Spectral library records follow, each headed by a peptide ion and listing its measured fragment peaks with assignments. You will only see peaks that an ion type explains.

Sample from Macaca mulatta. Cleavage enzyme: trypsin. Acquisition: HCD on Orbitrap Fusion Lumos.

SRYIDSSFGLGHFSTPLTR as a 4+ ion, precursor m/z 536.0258
Mz=175.12 | RelativeIntensity=0.060 | label=y1; Mz=195.09 | RelativeIntensity=0.120 | label=int. GH; Mz=227.11 | RelativeIntensity=0.065 | label=b2-NH3; Mz=243.66 | RelativeIntensity=0.195 | label=y4^2; Mz=276.17 | RelativeIntensity=0.066 | label=y2; Mz=365.19 | RelativeIntensity=0.099 | label=int. GLGH
Mz=389.25 | RelativeIntensity=0.097 | label=y3; Mz=407.20 | RelativeIntensity=0.115 | label=b3; Mz=479.76 | RelativeIntensity=0.190 | label=y8^2; Mz=486.30 | RelativeIntensity=0.446 | label=y4; Mz=492.29 | RelativeIntensity=0.060 | label=a4; Mz=508.27 | RelativeIntensity=0.222 | label=y9^2
Mz=520.29 | RelativeIntensity=0.146 | label=b4; Mz=564.81 | RelativeIntensity=0.141 | label=y10^2; Mz=587.35 | RelativeIntensity=0.119 | label=y5; Mz=593.32 | RelativeIntensity=1.000 | label=y11^2; Mz=635.32 | RelativeIntensity=0.436 | label=b5; Mz=666.86 | RelativeIntensity=0.439 | label=y12^2
Mz=674.39 | RelativeIntensity=0.477 | label=y6; Mz=694.35 | RelativeIntensity=0.074 | label=a6; Mz=704.34 | RelativeIntensity=0.161 | label=b6-H2O; Mz=710.38 | RelativeIntensity=0.132 | label=y13^2; Mz=722.35 | RelativeIntensity=0.268 | label=b6; Mz=781.39 | RelativeIntensity=0.130 | label=a7
Mz=791.37 | RelativeIntensity=0.482 | label=b7-H2O; Mz=809.38 | RelativeIntensity=0.608 | label=b7; Mz=821.45 | RelativeIntensity=0.621 | label=y7; Mz=1013.47 | RelativeIntensity=0.064 | label=b9; Mz=1015.53 | RelativeIntensity=0.111 | label=y9
Assignment confidence: 0.99

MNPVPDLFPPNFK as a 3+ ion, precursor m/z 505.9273
Mz=129.10 | RelativeIntensity=0.078 | label=y1-H2O; Mz=147.11 | RelativeIntensity=0.071 | label=y1; Mz=246.09 | RelativeIntensity=0.137 | label=b2; Mz=294.18 | RelativeIntensity=0.604 | label=y2; Mz=301.67 | RelativeIntensity=0.198 | label=y5^2; Mz=311.17 | RelativeIntensity=0.078 | label=int. NPV
Mz=326.17 | RelativeIntensity=0.135 | label=int. PDL; Mz=359.17 | RelativeIntensity=0.343 | label=int. PNF; Mz=391.20 | RelativeIntensity=0.109 | label=y3-NH3; Mz=408.23 | RelativeIntensity=0.209 | label=y3; Mz=442.21 | RelativeIntensity=0.107 | label=b4; Mz=456.22 | RelativeIntensity=0.066 | label=int. FPPN
Mz=488.25 | RelativeIntensity=0.145 | label=y4-NH3; Mz=602.34 | RelativeIntensity=1.000 | label=y5; Mz=767.39 | RelativeIntensity=0.159 | label=b7
Assignment confidence: 0.99